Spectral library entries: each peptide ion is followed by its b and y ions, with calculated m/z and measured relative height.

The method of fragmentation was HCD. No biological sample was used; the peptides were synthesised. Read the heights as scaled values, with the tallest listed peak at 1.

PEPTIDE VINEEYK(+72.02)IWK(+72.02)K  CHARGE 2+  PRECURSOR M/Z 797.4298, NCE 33
[1494.784,0.03](y10)  [1381.700,0.64](y9)  [1267.657,0.27](y8)
[1247.631,0.02](b9)  [1138.614,0.43](y7)  [1009.572,0.58](y6)
[948.467,0.05](b7)  [846.508,0.40](y5)  [748.351,0.03](b6)
[646.392,0.48](y4)  [585.288,0.04](b5)  [533.308,1.00](y3)
[505.289,0.01](y6++)  [456.245,0.07](b4)  [347.229,0.66](y2)
[327.203,0.21](b3)  [213.160,0.39](b2)  [147.113,0.23](y1)

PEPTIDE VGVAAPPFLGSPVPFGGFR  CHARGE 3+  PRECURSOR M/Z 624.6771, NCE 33
[1377.731,0.05](y13)  [1280.679,0.03](y12)  [1133.610,0.07](y11)
[1020.526,0.27](y10)  [996.551,0.06](b11)  [963.505,0.07](y9)
[909.519,0.03](b10)  [876.473,0.42](y8)  [852.498,0.03](b9)
[779.420,0.05](y7)  [739.414,0.17](b8)  [737.896,0.22](y14++)
[680.352,1.00](y6)  [592.345,0.03](b7)  [583.299,0.14](y5)
[495.293,0.06](b6)  [436.230,0.17](y4)  [398.240,0.10](b5)
[379.209,0.02](y3)  [340.679,0.27](y6++)  [327.203,0.04](b4)
[256.166,0.08](b3)  [175.119,0.07](y1)  [157.097,0.07](b2)

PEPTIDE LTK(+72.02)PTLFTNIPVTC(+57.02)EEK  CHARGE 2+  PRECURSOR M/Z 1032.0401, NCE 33
[1089.525,0.31](y9)  [415.255,0.21](b3)  [276.155,0.17](y2)
[215.139,1.00](b2)  [147.113,0.22](y1)

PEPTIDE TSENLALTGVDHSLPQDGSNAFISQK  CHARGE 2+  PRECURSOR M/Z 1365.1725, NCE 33
[1899.920,0.13](y18)  [1778.856,0.12](b17)  [1491.744,0.13](y14)
[1438.717,0.46](b14)  [1325.633,0.36](b13)  [1291.628,1.00](y12)
[1238.601,0.15](b12)  [1054.498,0.09](b21++)  [951.489,0.53](y9)
[894.468,0.16](y8)  [807.436,0.09](y7)  [729.378,0.08](b7)
[693.393,0.14](y6)  [622.356,0.30](y5)  [616.294,0.21](b6)
[545.257,0.24](b5)  [475.287,0.36](y4)  [432.173,0.13](b4)
[362.203,0.94](y3)  [275.171,0.21](y2)  [189.087,0.11](b2)
[147.113,0.13](y1)

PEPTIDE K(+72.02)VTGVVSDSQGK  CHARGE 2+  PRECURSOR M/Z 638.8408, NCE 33
[401.239,0.18](b3)  [300.192,1.00](b2)  [147.113,0.52](y1)

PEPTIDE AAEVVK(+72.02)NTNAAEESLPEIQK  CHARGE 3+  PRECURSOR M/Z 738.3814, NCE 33
[1214.626,0.04](y11)  [1143.589,0.09](y10)  [1072.552,0.24](y9)
[1071.550,0.07](y19++)  [1070.548,0.13](b10)  [943.509,0.18](y8)
[814.467,0.27](y7)  [727.435,0.12](y6)  [670.377,0.12](b6)
[614.351,1.00](y5)  [571.296,0.04](b11++)  [535.777,0.12](b10++)
[470.261,0.17](b5)  [443.237,0.03](b8++)  [388.255,0.13](y3)
[371.193,0.27](b4)  [307.679,0.03](y5++)  [275.171,0.12](y2)
[272.124,0.30](b3)  [147.113,0.14](y1)  [143.081,0.19](b2)

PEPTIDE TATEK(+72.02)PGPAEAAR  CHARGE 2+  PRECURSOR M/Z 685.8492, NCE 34
[1198.606,0.03](y11)  [1097.559,0.05](y10)  [968.516,0.11](y9)
[768.400,1.00](y8)  [671.347,0.07](y7)  [614.326,0.05](y6)
[603.298,0.02](b5)  [517.273,0.01](y5)  [484.762,0.04](y9++)
[446.236,0.01](y4)  [403.182,0.03](b4)  [384.704,0.04](y8++)
[317.193,0.03](y3)  [307.666,0.01](y6++)  [274.140,0.03](b3)
[246.156,0.01](y2)  [175.119,0.06](y1)  [173.092,0.06](b2)

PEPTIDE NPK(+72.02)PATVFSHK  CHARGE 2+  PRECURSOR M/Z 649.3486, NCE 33
[1086.594,0.08](y9)  [886.478,1.00](y8)  [789.425,0.05](y7)
[718.388,0.04](y6)  [592.327,0.15](y10++)  [543.801,0.05](y9++)
[518.272,0.08](y4)  [443.743,0.03](y8++)  [412.219,0.28](b3)
[371.204,0.06](y3)  [284.172,0.05](y2)  [212.103,0.04](b2)
[147.113,0.06](y1)

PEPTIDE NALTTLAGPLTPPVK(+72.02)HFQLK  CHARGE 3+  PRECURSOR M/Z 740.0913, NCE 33
[1604.916,0.02](y14)  [1533.879,0.03](y13)  [1476.857,0.04](y12)
[1379.805,0.02](y11)  [1266.720,0.12](y10)  [1165.673,1.00](y9)
[1068.620,0.14](y8)  [872.499,0.05](y6)  [802.962,0.03](y14++)
[767.443,0.02](y13++)  [738.932,0.02](y12++)  [685.388,0.02](b7)
[672.383,0.07](y5)  [633.864,0.05](y10++)  [614.351,0.02](b6)
[583.340,0.45](y9++)  [535.324,0.11](y4)  [534.814,0.08](y8++)
[501.267,0.02](b5)  [400.219,0.04](b4)  [388.255,0.02](y3)
[299.171,0.26](b3)  [268.166,0.07](y4++)  [260.197,0.04](y2)
[186.087,0.18](b2)  [147.113,0.05](y1)